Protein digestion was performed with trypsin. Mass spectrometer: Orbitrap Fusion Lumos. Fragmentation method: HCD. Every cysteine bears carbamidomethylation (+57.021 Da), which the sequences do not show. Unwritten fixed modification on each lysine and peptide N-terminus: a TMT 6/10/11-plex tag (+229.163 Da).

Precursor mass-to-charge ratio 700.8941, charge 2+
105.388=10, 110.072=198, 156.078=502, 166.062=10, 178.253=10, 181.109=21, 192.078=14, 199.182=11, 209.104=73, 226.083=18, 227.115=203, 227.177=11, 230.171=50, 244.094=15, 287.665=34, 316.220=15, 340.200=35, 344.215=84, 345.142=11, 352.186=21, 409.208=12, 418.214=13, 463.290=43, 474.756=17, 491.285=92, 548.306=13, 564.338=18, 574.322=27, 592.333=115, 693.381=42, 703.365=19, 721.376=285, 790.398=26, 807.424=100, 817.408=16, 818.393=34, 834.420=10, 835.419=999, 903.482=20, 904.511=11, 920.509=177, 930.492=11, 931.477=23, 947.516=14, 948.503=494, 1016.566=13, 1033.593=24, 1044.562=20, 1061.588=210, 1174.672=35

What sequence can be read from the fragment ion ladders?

The neutral mass of the precursor (m/z 700.8941, 2+) is 1399.774 Da.

y fragments, read from the C-terminus, starting with one water and one proton (19.018):
y1 156.078: +137.060 = H
y2 227.115: +71.037 = A
y3 340.200: +113.085 = L/I
Last y ion to whole peptide (MH+): 1060.58 = an unresolved gap

From a start of one proton (1.007), the b ions read from the N-terminal end:
b1 344.215: +343.208 = N with the terminal +229.16
b2 491.285: +147.070 = F
b3 592.333: +101.048 = T
b4 721.376: +129.043 = E
b5 835.419: +114.043 = N
b6 948.503: +113.084 = L/I
b7 1061.588: +113.085 = L/I
b8 1174.672: +113.084 = L/I
Delta mass, final b ion to full peptide (MH+ minus water): 208.10 = possibly A + H (order not shown)

With a calculated mass of 1399.766 Da, NFTENIIIAH is the matched peptide. The masses do not tell L from I, so that choice is not read from the ladders.

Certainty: 99%
Peaks accounted for: 110.072 H immonium, 156.078 y1, 199.182 internal-II-CO, 209.104 y2-H2O, 226.083 internal-EN-H2O, 227.115 y2, 227.177 internal-II, 230.171 intact tag, 244.094 internal-EN, 316.220 a1, 340.200 y3, 344.215 b1, 345.142 internal-TEN, 463.290 a2, 491.285 b2, 564.338 a3, 574.322 b3-H2O, 592.333 b3, 693.381 a4, 703.365 b4-H2O, 721.376 b4, 807.424 a5, 817.408 b5-H2O, 818.393 b5-NH3, 835.419 b5, 920.509 a6, 930.492 b6-H2O, 931.477 b6-NH3, 948.503 b6, 1033.593 a7, 1044.562 b7-NH3, 1061.588 b7, 1174.672 b8